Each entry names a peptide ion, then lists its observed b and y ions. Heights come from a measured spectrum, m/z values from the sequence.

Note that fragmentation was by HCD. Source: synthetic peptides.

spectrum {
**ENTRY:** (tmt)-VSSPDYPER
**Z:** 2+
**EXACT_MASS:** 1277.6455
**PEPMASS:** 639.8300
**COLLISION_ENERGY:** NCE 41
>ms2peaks
"175.1190","47" <y1>
"304.1616","2" <y2>
"329.2386","23" <b1>
"401.2143","16" <y3>
"416.2707","15" <b2>
"503.3027","20" <b3>
"564.2776","100" <y4>
"679.3046","1" <y5>
"715.3824","71" <b5>
"776.3574","5" <y6>
"863.3893","3" <y7>
"878.4457","9" <b6>
"950.4214","11" <y8>
"1104.5410","3" <b8>
}

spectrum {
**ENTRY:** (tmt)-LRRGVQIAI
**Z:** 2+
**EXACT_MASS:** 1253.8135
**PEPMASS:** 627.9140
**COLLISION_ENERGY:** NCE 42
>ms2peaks
"132.1019","29" <y1>
"203.1390","44" <y2>
"316.2231","6" <y3>
"343.2543","24" <b1>
"356.7426","12" <b4 2+>
"406.2768","41" <b5 2+>
"470.3061","100" <b6 2+>
"499.3554","12" <b2>
"526.8481","35" <b7 2+>
"562.3667","41" <b8 2+>
"756.4727","18" <y7>
"811.5464","9" <b5>
"912.5737","6" <y8>
"939.6049","3" <b6>
"1052.6890","3" <b7>
}

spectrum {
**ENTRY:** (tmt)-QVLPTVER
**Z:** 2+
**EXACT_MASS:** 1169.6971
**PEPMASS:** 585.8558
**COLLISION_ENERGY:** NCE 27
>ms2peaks
"175.1190","100" <y1>
"304.1616","3" <y2>
"358.2288","48" <b1>
"403.2299","2" <y3>
"457.2972","29" <b2>
"570.3813","49" <b3>
"601.3304","23" <y5>
"714.4145","12" <y6>
"768.4817","9" <b5>
"813.4828","19" <y7>
"867.5501","9" <b6>
"996.5927","25" <b7>
}

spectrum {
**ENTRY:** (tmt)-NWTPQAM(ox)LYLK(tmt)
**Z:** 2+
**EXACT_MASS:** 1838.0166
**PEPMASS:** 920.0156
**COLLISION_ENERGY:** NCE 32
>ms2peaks
"344.2131","55" <b1>
"376.2757","51" <y1>
"489.3598","28" <y2>
"530.2924","52" <b2>
"604.8492","8" <y8 2+>
"631.3401","100" <b3>
"652.4232","21" <y3>
"655.3730","2" <y9 2+>
"765.5072","12" <y4>
"856.4515","9" <b5>
"927.4886","11" <b6>
"983.5797","4" <y6>
"1074.5239","3" <b7>
"1187.6080","2" <b8>
"1208.6910","17" <y8>
"1309.7388","3" <y9>
"1350.6714","2" <b9>
"1463.7555","2" <b10>
"1495.8180","1" <y10>
}

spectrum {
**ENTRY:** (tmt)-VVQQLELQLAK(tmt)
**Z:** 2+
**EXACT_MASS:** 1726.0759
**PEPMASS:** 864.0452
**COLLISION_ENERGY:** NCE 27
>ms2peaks
"329.2386","100" <b1>
"376.2757","85" <y1>
"428.3070","74" <b2>
"447.3128","65" <y2>
"556.3656","41" <b3>
"560.3969","45" <y3>
"684.4242","40" <b4>
"688.4555","37" <y4>
"699.9295","3" <y10 2+>
"797.5082","37" <b5>
"801.5396","42" <y5>
"926.5508","39" <b6>
"930.5822","30" <y6>
"1039.6349","20" <b7>
"1043.6663","19" <y7>
"1167.6935","16" <b8>
"1171.7247","14" <y8>
"1280.7776","11" <b9>
"1299.7833","18" <y9>
"1351.8147","12" <b10>
"1398.8518","20" <y10>
}

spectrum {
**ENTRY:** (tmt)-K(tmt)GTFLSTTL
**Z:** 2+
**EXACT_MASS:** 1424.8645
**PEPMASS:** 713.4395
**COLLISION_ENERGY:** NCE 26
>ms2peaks
"132.1019","2" <y1>
"233.1496","17" <y2>
"334.1973","3" <y3>
"421.2293","2" <y4>
"446.7865","20" <b4 2+>
"503.3285","51" <b5 2+>
"534.3134","1" <y5>
"546.8445","56" <b6 2+>
"587.4281","5" <b1>
"597.3683","85" <b7 2+>
"644.4496","1" <b2>
"647.8922","100" <b8 2+>
"745.4973","4" <b3>
"892.5657","7" <b4>
"1005.6497","10" <b5>
"1092.6818","8" <b6>
"1193.7294","5" <b7>
}

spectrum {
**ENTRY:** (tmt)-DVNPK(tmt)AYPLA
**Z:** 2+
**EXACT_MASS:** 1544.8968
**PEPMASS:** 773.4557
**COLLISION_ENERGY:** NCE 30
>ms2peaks
"203.1390","2" <y2>
"300.1918","14" <y3>
"345.1971","12" <b1>
"444.2656","7" <b2>
"463.2551","4" <y4>
"506.8132","13" <b5 2+>
"542.3318","33" <b6 2+>
"558.3085","12" <b3>
"623.8635","100" <b7 2+>
"672.3898","7" <b8 2+>
"728.9318","22" <b9 2+>
"988.6029","4" <y7>
"1012.6191","1" <b5>
"1083.6562","2" <b6>
"1102.6458","2" <y8>
"1201.7142","1" <y9>
"1246.7196","3" <b7>
}

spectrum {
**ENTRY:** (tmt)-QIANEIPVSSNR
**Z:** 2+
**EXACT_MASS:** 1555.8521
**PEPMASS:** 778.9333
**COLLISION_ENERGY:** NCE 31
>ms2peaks
"175.1190","41" <y1>
"289.1619","7" <y2>
"358.2288","77" <b1>
"463.2259","6" <y4>
"471.3128","58" <b2>
"542.3500","28" <b3>
"656.3929","19" <b4>
"659.3471","84" <y6>
"772.4312","53" <y7>
"785.4355","96" <b5>
"898.5195","100" <b6>
"901.4738","10" <y8>
"1015.5167","36" <y9>
"1086.5538","77" <y10>
"1094.6407","20" <b8>
"1199.6378","79" <y11>
}

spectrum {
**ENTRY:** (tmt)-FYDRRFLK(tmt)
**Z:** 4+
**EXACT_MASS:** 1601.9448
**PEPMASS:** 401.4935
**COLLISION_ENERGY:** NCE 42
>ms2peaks
"316.8817","11" <y5 3+>
"323.1819","9" <b5 3+>
"376.2757","100" <y1>
"377.2386","55" <b1>
"396.7683","11" <y4 2+>
"406.2186","15" <b4 2+>
"409.5784","4" <y7 3+>
"489.3598","27" <y2>
"540.3019","14" <b2>
"614.3455","4" <b7 2+>
"636.4282","10" <y3>
"655.3289","31" <b3>
"811.4300","5" <b4>
}

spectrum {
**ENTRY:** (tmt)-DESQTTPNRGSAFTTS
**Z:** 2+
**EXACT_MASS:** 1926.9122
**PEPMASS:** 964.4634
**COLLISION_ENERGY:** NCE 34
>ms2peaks
"207.0975","17" <y2>
"308.1452","6" <y3>
"345.1971","100" <b1>
"455.2137","2" <y4>
"474.2397","70" <b2>
"561.2718","29" <b3>
"629.8149","34" <b9 2+>
"658.3256","6" <b10 2+>
"684.3311","3" <y13 2+>
"689.3303","38" <b4>
"701.8416","18" <b11 2+>
"737.3602","26" <b12 2+>
"790.3781","45" <b5>
"810.8944","38" <b13 2+>
"826.4053","9" <y8>
"861.4182","41" <b14 2+>
"891.4257","79" <b6>
"911.9421","45" <b15 2+>
"940.4483","5" <y9>
"1037.5011","41" <y10>
"1102.5214","8" <b8>
"1138.5487","15" <y11>
"1239.5964","18" <y12>
"1258.6226","2" <b9>
"1367.6550","10" <y13>
"1402.6760","2" <b11>
"1454.6870","24" <y14>
"1473.7131","2" <b12>
"1583.7296","22" <y15>
"1620.7815","3" <b13>
}